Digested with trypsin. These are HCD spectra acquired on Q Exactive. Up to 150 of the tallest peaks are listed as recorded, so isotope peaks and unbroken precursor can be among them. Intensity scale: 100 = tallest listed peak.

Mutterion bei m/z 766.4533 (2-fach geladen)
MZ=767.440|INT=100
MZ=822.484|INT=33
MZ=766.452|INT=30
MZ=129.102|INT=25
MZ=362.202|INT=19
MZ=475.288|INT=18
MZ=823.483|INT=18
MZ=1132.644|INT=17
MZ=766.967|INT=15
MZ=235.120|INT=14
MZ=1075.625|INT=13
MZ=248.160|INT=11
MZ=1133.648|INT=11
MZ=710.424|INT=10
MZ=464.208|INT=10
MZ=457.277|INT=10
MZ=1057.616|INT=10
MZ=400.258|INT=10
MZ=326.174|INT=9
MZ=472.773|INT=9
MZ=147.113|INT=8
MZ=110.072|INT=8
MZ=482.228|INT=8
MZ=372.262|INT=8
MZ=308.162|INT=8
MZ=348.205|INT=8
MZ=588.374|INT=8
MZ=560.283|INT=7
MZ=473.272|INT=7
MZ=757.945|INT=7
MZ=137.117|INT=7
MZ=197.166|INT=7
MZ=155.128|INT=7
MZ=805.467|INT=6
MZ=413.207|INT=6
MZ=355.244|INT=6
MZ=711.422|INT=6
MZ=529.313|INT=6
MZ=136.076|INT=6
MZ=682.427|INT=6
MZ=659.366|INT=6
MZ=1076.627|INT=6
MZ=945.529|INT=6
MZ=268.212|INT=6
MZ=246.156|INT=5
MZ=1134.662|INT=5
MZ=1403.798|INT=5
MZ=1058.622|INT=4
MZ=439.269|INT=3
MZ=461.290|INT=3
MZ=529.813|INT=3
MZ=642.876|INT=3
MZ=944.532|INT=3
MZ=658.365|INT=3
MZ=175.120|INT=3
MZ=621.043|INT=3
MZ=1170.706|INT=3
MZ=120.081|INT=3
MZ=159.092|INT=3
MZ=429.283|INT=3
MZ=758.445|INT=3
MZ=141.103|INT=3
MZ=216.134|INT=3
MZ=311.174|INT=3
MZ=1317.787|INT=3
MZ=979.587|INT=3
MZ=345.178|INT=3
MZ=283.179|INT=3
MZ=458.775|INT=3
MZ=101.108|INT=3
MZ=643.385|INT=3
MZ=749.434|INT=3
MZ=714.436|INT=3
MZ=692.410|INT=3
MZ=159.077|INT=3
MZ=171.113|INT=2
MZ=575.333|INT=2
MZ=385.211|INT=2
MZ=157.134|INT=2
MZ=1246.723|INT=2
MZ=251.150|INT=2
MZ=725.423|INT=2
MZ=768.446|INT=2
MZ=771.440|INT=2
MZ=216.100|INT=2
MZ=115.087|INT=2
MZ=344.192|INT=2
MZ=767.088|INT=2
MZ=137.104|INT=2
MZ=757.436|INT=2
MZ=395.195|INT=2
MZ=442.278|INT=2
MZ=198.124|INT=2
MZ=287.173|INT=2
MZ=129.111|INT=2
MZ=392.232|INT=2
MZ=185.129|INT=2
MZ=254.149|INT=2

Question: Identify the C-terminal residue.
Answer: K = lysine.

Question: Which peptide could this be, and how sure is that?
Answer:
1) KSALGPGVPHIINTK: 0.99

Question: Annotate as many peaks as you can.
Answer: 101.108 -> a1; 110.072 -> Imm-H; 129.102 -> y1-H2O; 147.113 -> y1; 157.134 -> AL-CO internal; 159.077 -> SA internal; 171.113 -> LG internal; 185.129 -> AL internal; 198.124 -> b2-H2O; 216.100 -> NT internal; 216.134 -> b2; 235.120 -> PH internal; 248.160 -> y2; 251.150 -> HI internal; 254.149 -> PGV internal; 287.173 -> b3; 311.174 -> GPGV internal; 344.192 -> y3-H2O; 345.178 -> y3-NH3; 348.205 -> PHI internal; 362.202 -> y3; 372.262 -> a4; 400.258 -> b4; 429.283 -> a5; 439.269 -> b5-H2O; 457.277 -> b5; 461.290 -> PHII internal; 472.773 -> b10++; 473.272 -> b10++ 13C; 475.288 -> y4; 529.313 -> b11++; 529.813 -> b11++ 13C; 575.333 -> PHIIN internal; 588.374 -> y5; 642.876 -> b13++; 682.427 -> a8; 692.410 -> b8-H2O; 710.424 -> b8; 711.422 -> b8 13C; 725.423 -> y6; 757.436 -> precursor-H2O++; 757.945 -> precursor-NH3++; 758.445 -> precursor-NH3++ 13C; 766.452 -> precursor++; 805.467 -> y7-NH3; 822.484 -> y7; 823.483 -> y7 13C; 944.532 -> b10; 1057.616 -> b11; 1058.622 -> b11 13C; 1075.625 -> y10; 1076.627 -> y10 13C; 1132.644 -> y11; 1133.648 -> y11 13C; 1170.706 -> b12; 1403.798 -> y14

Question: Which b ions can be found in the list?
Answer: b2, b3, b4, b5, b8, b10, b11, b12 and b13.

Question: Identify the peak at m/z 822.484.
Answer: Ion y7 is the peak at m/z 822.484: the last 7 residues (PHIINTK), charge 1+.

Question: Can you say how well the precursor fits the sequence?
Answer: The calculated m/z comes out at 766.4514, for an error of +2.5 ppm.

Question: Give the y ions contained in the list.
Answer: y1, y2, y3, y4, y5, y6, y7, y10, y11 and y14.